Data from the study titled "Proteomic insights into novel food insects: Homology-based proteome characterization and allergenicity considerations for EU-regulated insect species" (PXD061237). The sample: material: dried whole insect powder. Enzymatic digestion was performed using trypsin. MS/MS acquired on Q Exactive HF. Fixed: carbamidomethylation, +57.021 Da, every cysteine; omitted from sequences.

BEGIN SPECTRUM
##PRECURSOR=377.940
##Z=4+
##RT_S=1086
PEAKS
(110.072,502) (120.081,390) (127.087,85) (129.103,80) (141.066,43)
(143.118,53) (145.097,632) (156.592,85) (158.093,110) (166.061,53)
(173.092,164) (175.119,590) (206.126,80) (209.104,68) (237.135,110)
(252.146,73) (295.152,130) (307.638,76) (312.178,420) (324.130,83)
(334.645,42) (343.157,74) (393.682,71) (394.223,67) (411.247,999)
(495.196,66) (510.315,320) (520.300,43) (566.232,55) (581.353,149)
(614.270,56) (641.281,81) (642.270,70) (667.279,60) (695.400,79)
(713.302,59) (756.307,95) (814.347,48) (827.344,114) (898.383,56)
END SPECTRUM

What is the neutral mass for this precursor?
It is 1507.731 Da, since (m/z − 1.00728) × 4 gives that value.

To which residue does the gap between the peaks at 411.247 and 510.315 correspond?
The residue mass of valine (V) is 99.068, which matches the gap of 99.068.

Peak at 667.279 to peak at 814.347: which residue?
The gap is 147.068, which matches phenylalanine (F), residue mass 147.068.

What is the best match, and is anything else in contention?
TADAHNGFNAVVHR
ID confidence: firm

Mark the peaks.
H immonium at 110.072, F immonium at 120.081, a2 at 145.097, y2^2+ at 156.592, y1-NH3 at 158.093, b2 at 173.092, y1 at 175.119, y3^2+ at 206.126, internal-AH at 209.104, internal-VH at 237.135, y2-NH3 at 295.152, y2 at 312.178, internal-DAH at 324.130, y3-NH3 at 394.223, y3 at 411.247, y4 at 510.315, y5 at 581.353, b7 at 667.279, y6 at 695.400, b8 at 814.347